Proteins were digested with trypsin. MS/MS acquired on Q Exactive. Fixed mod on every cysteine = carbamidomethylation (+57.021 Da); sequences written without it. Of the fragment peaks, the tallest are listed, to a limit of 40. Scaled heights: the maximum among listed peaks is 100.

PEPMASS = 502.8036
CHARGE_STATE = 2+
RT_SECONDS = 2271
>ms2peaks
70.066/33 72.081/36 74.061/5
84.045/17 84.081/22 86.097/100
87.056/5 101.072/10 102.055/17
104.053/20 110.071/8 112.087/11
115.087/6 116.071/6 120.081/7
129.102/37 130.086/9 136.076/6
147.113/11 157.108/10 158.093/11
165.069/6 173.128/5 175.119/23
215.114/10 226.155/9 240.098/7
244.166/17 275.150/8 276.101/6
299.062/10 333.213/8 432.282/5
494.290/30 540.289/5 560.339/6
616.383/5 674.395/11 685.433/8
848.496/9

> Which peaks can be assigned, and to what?
175.119 y1, 685.433 y7, 848.496 y8, 674.395 b6, 157.108 y1-H2O, 158.093 y1-NH3, 215.114 y2-NH3, 494.290 precursor-NH3++, 72.081 imm. V, 86.097 imm. L/I, 112.087 imm. R-NH3, 136.076 imm. Y

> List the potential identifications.
RYLGALVGR (very strong)